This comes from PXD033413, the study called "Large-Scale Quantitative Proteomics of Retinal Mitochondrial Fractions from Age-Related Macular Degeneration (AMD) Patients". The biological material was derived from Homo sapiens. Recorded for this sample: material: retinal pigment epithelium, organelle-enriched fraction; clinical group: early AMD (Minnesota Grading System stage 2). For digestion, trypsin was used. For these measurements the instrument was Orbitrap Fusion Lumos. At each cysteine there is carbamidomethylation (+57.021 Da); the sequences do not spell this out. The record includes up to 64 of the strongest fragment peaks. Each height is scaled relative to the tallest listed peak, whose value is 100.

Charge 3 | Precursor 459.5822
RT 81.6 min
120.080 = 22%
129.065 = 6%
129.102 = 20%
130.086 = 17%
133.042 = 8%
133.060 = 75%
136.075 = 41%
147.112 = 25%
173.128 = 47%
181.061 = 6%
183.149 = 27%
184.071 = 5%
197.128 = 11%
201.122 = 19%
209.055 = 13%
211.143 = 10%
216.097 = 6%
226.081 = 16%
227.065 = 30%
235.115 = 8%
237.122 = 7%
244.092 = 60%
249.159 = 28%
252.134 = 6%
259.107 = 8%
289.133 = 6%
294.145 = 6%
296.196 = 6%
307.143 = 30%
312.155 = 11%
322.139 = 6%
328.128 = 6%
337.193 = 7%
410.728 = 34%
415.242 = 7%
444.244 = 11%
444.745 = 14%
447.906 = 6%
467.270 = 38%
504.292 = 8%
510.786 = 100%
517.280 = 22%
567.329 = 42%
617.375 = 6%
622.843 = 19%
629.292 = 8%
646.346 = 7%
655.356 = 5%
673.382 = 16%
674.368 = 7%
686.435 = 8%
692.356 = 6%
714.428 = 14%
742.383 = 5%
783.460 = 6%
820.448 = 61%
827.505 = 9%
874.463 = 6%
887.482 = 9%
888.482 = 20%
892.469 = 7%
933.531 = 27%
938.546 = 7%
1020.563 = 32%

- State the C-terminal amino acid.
  Lysine, i.e. K.

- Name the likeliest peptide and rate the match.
  1) DQLSLFRPLCK (very high, 99%)

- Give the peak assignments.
  - immonium F, 120.080
- y1-18, 129.102
- y1-17, 130.086
- immonium C(cam), 133.042
- y1, 147.112
- internal LS-28, 173.128
- internal PL-28, 183.149
- internal LS, 201.122
- internal PL, 211.143
- a2, 216.097
- b2-18, 226.081
- b2-17, 227.065
- b2, 244.092
- y2-18, 289.133
- y2, 307.143
- y5^2, 337.193
- y6^2, 410.728
- y7^2, 467.270
- internal SLFR, 504.292
- y8^2, 510.786
- y4, 517.280
- y9^2, 567.329
- y10-17^2, 622.843
- y5, 673.382
- y6, 820.448
- y7, 933.531
- y8, 1020.563

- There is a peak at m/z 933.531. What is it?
  The peak at m/z 933.531 comes from y7, that is, the last 7 residues (LFRPLCK), charge 1+.

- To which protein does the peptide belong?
  2-hydroxyacyl-CoA lyase 2 (ILVBL, A1L0T0), residues 164 to 174.